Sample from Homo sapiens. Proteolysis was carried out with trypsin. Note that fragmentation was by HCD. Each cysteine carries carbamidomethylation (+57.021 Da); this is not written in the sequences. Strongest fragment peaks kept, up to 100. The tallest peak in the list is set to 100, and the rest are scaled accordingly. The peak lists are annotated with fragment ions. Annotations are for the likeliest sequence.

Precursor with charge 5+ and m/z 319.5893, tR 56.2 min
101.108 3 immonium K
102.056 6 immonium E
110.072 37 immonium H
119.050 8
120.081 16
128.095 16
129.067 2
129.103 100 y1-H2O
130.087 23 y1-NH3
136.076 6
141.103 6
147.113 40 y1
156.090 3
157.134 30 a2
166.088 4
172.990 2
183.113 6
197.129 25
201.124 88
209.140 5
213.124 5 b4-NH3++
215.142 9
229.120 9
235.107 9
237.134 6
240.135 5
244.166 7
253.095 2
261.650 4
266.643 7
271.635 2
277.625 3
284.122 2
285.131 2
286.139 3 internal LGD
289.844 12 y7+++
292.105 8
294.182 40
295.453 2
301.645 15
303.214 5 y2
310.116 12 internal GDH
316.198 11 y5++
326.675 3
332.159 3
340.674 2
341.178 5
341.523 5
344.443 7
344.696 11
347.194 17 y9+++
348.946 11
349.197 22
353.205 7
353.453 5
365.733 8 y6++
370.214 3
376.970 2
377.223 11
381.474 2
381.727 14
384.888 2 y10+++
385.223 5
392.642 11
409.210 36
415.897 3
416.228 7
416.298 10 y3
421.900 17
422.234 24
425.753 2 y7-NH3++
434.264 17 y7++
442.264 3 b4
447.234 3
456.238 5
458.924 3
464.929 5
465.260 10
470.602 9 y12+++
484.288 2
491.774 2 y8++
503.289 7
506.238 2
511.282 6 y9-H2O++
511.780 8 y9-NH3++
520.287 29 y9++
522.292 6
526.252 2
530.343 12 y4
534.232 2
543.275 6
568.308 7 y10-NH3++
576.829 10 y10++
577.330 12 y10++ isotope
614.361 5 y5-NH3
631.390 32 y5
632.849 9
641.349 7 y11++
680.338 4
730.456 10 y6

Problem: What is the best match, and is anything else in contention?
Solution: AIKELGDHVTNLRK
Chance of being right: 99%
Other contenders: none close

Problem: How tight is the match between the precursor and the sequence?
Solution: Referenced to the computed m/z of 319.5872, the error is +6.4 ppm.

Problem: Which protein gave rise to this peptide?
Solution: Ferritin heavy chain (FTH1, P02794), residues 145 to 158.

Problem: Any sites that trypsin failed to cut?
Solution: missed=2; after K3 and R13.